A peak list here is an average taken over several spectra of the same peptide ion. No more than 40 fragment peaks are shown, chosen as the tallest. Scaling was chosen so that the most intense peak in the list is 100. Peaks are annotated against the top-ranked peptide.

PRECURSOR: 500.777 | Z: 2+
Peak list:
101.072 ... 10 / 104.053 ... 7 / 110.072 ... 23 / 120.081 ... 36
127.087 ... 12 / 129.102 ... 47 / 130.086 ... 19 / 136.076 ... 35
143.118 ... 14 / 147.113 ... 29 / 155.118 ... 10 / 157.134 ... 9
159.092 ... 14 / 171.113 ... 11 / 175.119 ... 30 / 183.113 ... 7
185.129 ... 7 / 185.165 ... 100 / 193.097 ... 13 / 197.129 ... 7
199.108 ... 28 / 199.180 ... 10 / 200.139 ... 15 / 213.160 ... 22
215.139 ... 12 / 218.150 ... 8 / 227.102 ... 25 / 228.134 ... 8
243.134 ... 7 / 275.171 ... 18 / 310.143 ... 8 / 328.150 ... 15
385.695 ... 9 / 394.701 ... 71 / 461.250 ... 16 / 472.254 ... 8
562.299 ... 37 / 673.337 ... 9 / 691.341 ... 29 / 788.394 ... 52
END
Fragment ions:
| m/z | ion |
|---|---|
| 147.113 | y1 +K |
| 218.150 | y2 +A |
| 275.171 | y3 +G |
| 461.250 | y4 +W |
| 562.299 | y5 +T |
| 691.341 | y6 +E |
| 788.394 | y7 +P |
| 394.701 | y7 2+ |
| 213.160 | b2 +LV |
| 129.102 | y1-H2O |
| 130.086 | y1-NH3 |
| 200.139 | y2-H2O |
| 673.337 | y6-H2O |
| 385.695 | y7-H2O 2+ |
| 185.165 | a2 |
| 197.129 | internal-VP |
| 199.108 | internal-PE-CO |
| 227.102 | internal-PE |
| 310.143 | internal-PET-H2O |
| 328.150 | internal-PET |
| 159.092 | imm(W) |
Peptide: LVPETWGAK (confidence 0.99)
Modifications: none
Elemental formula: C47H73N11O13
Monoisotopic mass: 999.5389 Da
Share of listed intensity explained: 68%
Cleavages seen: 7 of 8
Protein match: GMP/IMP nucleotidase YrfG (yrfG, P64636)
Protein positions: 34-42

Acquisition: This one is from Escherichia coli. The technique used to fragment the peptides was HCD.